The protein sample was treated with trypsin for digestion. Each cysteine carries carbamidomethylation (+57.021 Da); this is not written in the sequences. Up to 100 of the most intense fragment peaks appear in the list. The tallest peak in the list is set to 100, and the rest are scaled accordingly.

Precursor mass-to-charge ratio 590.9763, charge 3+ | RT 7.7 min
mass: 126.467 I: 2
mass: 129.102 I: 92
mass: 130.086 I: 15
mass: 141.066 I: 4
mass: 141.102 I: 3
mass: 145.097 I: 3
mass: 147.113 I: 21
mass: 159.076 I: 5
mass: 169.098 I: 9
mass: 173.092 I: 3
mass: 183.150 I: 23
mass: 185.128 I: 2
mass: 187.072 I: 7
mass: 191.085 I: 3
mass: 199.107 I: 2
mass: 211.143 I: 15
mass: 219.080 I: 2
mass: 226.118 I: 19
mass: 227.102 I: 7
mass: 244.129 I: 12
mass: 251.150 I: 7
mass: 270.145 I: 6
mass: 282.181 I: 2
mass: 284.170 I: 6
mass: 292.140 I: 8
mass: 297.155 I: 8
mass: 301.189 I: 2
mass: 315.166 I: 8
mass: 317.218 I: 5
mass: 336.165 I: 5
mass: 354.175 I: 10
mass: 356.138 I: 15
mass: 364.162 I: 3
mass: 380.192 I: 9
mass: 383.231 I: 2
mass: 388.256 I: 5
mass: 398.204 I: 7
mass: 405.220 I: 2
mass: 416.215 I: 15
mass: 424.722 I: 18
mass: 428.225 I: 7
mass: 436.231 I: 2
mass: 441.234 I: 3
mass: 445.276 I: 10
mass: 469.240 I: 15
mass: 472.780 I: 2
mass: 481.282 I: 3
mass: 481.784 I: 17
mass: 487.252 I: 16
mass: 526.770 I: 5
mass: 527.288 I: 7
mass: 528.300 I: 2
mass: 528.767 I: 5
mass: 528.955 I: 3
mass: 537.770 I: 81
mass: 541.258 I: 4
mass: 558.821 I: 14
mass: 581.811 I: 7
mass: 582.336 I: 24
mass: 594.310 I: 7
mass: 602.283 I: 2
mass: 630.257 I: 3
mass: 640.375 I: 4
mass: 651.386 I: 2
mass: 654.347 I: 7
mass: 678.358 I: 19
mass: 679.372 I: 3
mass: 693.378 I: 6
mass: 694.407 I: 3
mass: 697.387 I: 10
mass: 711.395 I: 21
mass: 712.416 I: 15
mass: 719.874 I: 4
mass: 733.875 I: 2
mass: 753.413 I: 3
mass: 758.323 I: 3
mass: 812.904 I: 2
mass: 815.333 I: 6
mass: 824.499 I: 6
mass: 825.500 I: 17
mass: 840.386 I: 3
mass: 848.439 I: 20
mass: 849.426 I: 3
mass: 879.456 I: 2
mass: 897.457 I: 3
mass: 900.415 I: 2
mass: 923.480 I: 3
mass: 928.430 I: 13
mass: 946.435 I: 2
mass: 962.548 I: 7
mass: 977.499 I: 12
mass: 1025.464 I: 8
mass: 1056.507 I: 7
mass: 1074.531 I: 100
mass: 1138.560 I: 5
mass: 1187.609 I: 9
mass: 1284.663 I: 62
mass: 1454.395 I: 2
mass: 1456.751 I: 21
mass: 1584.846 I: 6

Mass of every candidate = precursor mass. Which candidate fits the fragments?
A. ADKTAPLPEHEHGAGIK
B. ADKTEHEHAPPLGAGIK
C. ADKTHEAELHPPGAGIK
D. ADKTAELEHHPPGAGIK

A (ADKTAPLPEHEHGAGIK). Counting the matched b and y ions gives 23 for A, 11 for B, 11 for C and 14 for D.

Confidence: 99%
Peak annotations: y10 = 1074.531, y1-H2O = 129.102, y10²⁺ = 537.770, y12 = 1284.663, y6 = 582.336, PL-CO internal = 183.150, y14 = 1456.751, y1 = 147.113, y8 = 848.439, y13²⁺ = 678.358, y8²⁺ = 424.722, b5 = 487.252, y1-NH3 = 130.086, PL internal = 211.143, b4 = 416.215, b5-H2O = 469.240, b5²⁺ = 244.129, b7 = 697.387, y5 = 445.276, AP internal = 169.098, y11 = 1187.609, b3 = 315.166, b3-H2O = 297.155, b4-H2O = 398.204, PE internal = 227.102, y11²⁺ = 594.310, y10-H2O = 1056.507, b2 = 187.072, y15 = 1584.846, TAP internal = 270.145, y3 = 317.218, a2 = 159.076, y10-H2O²⁺ = 528.767, y4 = 388.256, y14-H2O²⁺ = 719.874, AP-CO internal = 141.102, b9 = 923.480, b7-H2O = 679.372, TA internal = 173.092, y15³⁺ = 528.955, TA-CO internal = 145.097, PEH internal = 364.162, PE-CO internal = 199.107, b16²⁺ = 812.904, TAPL internal = 383.231, APL internal = 282.181, KTA internal = 301.189
Looks chimeric with: M(+15.99)AHLAIVGSHK (2+), giving b2 = 219.080, y2 = 284.170, b3 = 356.138, y4 = 428.225, y6 = 640.375, y8 = 824.499